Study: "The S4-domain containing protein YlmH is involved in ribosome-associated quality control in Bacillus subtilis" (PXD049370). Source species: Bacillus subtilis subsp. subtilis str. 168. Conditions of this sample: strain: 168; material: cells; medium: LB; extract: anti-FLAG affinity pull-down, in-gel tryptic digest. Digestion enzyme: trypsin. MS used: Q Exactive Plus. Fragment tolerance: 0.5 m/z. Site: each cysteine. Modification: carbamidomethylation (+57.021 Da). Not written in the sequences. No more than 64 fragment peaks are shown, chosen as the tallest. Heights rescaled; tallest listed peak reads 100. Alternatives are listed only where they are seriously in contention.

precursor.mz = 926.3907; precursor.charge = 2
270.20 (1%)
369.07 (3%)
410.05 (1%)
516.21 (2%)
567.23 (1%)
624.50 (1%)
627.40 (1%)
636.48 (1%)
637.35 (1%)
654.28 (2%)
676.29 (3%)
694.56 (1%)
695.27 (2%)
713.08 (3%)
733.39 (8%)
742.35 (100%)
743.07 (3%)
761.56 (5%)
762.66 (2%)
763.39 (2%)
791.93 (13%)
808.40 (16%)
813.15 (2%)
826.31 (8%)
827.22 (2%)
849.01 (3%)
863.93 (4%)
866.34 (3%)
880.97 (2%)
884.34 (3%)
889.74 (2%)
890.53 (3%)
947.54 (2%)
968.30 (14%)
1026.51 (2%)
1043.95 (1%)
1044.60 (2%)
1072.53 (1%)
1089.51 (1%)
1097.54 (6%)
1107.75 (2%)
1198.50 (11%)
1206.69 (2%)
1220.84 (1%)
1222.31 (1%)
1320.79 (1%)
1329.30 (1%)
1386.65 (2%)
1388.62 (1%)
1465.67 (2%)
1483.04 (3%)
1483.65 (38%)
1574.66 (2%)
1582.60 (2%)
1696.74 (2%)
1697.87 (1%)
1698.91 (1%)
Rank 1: [+42.0106]-LNVPGMTECPSCGEMK - 80%; other - 20%
Measured neutral mass: 1850.767 Da
Explained peaks: b3 369.07, b6 654.28, y13-H2O 2+ 733.39, y13 2+ 742.35, y14 2+ 791.93, y7 808.40, y15 2+ 849.01, b8-H2O 866.34, b8 884.34, y8 968.30, b9-H2O 1026.51, b9 1044.60, y9 1097.54, y10 1198.50, b12 1388.62, y13-H2O 1465.67, y13 1483.65